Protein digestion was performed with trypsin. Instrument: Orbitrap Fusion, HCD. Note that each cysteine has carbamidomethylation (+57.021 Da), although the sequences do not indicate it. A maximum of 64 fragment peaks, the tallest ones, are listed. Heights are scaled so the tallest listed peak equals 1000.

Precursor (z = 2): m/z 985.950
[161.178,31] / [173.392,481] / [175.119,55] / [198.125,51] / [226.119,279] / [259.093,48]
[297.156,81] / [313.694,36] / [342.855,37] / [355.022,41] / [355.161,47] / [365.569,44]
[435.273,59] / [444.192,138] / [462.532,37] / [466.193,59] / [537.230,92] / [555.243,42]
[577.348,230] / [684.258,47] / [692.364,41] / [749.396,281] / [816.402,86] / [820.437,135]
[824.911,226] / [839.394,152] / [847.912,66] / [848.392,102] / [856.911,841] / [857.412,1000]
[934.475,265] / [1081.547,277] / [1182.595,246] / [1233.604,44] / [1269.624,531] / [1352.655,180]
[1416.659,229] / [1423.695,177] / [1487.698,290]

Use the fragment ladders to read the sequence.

Precursor: m/z 985.950; charge: 2+; neutral mass: 1969.885 Da.

y-ion ladder, read starting at the C-terminus, from H2O plus a proton (19.018):
y1 175.119: +156.101 = R
y3 435.273: +260.154 = a gap that may be F + L/I (this step gives no order)
y5 577.348: +142.075 = a mass that would fit A + A
y7 749.396: +172.048 = a gap that may be D + G (this step gives no order)
y8 820.437: +71.041 = A
y9 934.475: +114.038 = N
y10 1081.547: +147.072 = F
y11 1182.595: +101.048 = T
y12 1269.624: +87.029 = S
y13 1416.659: +147.035 = M(+15.99)
y14 1487.698: +71.039 = A
Final y -> MH+: 483.19 = a gap that this step does not resolve

b ladder as read from the N-terminus, with a proton (1.007) as the base:
b2 259.093: +258.086 = a mass that would fit E + E
b? 555.243: +296.150 = a gap that this step does not resolve

Across the two ladders, b 259.093 to the complement of y 1487.698: 225.11 = a gap that may be P + Q (this step gives no order)

From these steps alone: <258.086><225.11>AM(+15.99)STFNA<172.048><142.075><260.154>R.

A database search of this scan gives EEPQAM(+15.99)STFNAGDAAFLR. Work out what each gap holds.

EE accounts for the 258.086 gap (calc. 258.085).
PQ accounts for the 225.11 gap (calc. 225.111).
GD accounts for the 172.048 gap (calc. 172.048).
AA accounts for the 142.075 gap (calc. 142.074).
FL accounts for the 260.154 gap (calc. 260.152).
The peptide's calculated mass is 1969.884 Da.

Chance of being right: 99%
Matched peaks: 175.119: y1 | 435.273: y3 | 577.348: y5 | 749.396: y7 | 820.437: y8 | 934.475: y9 | 1081.547: y10 | 1182.595: y11 | 1269.624: y12 | 1416.659: y13 | 1487.698: y14 | 856.911: y16++ | 259.093: b2 | 555.243: b5 | 1352.655: y13-CH4SO | 1423.695: y14-CH4SO | 824.911: y16-CH4SO++ | 847.912: y16-H2O++ | 848.392: y16-NH3++ | 466.193: b4-H2O | 537.230: b5-H2O | 198.125: int. PQ-CO | 226.119: int. PQ | 297.156: int. PQA | 355.161: int. EPQ | 444.192: int. PQAM(+15.99) | 857.412: y16++ M+1